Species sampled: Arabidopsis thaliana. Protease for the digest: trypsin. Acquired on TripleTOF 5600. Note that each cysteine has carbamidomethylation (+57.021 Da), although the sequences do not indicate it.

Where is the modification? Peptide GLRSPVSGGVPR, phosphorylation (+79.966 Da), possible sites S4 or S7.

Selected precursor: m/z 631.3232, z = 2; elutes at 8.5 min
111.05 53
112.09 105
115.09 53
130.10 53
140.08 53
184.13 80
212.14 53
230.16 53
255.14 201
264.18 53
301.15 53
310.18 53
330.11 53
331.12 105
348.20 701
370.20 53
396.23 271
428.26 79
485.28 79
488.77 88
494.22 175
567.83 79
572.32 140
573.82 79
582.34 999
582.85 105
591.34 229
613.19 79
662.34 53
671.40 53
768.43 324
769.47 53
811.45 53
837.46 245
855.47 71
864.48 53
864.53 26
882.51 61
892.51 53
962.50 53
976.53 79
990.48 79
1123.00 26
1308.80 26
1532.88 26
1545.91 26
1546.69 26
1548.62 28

The peptide is GLRS[+79.9663]PVSGGVPR; the site is S4. Placement on S4 fits b4 at 494.22, y6 at 572.32 and y8 at 768.43; placement on S7 does not.

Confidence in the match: secure
Interpreted peaks:
255.14	y2-NH3
301.15	internal VSGG
310.18	b3-NH3
396.23	b4-H3PO4
428.26	y4
485.28	y5
494.22	b4
572.32	y6
582.34	prec-H3PO4++
768.43	y8
837.46	y9-H3PO4
892.51	b10-H3PO4
990.48	b10